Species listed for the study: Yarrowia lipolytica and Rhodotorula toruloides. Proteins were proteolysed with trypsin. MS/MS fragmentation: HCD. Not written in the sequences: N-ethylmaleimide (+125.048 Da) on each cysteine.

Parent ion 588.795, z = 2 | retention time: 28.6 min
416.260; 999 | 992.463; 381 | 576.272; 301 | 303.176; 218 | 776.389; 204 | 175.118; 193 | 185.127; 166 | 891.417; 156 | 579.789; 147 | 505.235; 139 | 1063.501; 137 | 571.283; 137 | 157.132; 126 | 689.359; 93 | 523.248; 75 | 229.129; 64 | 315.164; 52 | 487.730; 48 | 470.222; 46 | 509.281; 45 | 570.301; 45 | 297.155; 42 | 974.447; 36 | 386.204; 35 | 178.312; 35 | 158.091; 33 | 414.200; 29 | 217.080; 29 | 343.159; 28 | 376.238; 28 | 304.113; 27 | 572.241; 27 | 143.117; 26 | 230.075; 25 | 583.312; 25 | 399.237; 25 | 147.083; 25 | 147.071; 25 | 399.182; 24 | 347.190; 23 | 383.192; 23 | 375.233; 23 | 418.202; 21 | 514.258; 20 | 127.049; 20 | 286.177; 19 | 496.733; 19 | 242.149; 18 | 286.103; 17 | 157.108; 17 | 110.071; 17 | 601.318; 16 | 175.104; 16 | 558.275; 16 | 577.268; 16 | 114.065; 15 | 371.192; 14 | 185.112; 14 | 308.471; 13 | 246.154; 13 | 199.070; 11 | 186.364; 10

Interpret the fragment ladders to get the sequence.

The precursor's neutral mass is 1175.575 Da, given m/z 588.795 and charge 2+.

y series from the C-terminal end, starting value H2O + H+ (19.018):
y1 175.118: +156.100 = R
y2 303.176: +128.058 = Q
y3 418.202: +115.026 = D
y4 505.235: +87.033 = S
y5 576.272: +71.037 = A
y6 689.359: +113.087 = L/I
y7 776.389: +87.030 = S
y8 891.417: +115.028 = D
y9 992.463: +101.046 = T
y10 1063.501: +71.038 = A
How far from the last y ion to MH+? 113.08 = L/I

b series from the N-terminal end, starting value H+ (1.007):
b2 185.127: +184.120 = a mass that would fit A + L/I
b3 286.177: +101.050 = T
b? 601.318: +315.141 = a mass that would fit E + W

The match is IATDSLASDQR (calculated mass 1175.578 Da). Telling L from I takes more than these masses.

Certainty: very strong, 99%
What each peak is:
* 175.118 = y1 +R
* 303.176 = y2 +Q
* 418.202 = y3 +D
* 505.235 = y4 +S
* 576.272 = y5 +A
* 689.359 = y6 +L
* 776.389 = y7 +S
* 891.417 = y8 +D
* 992.463 = y9 +T
* 496.733 = y9 2+
* 1063.501 = y10 +A
* 185.127 = b2 +IA
* 286.177 = b3 +T
* 601.318 = b6 +DSL
* 157.108 = y1-H2O
* 158.091 = y1-NH3
* 974.447 = y9-H2O
* 487.730 = y9-H2O 2+
* 523.248 = y10-H2O 2+
* 383.192 = b4-H2O
* 470.222 = b5-H2O
* 583.312 = b6-H2O
* 157.132 = a2
* 579.789 = p-H2O 2+
* 199.070 = TD-H2O internal
* 217.080 = TD internal
* 286.103 = TDS-H2O internal
* 304.113 = TDS internal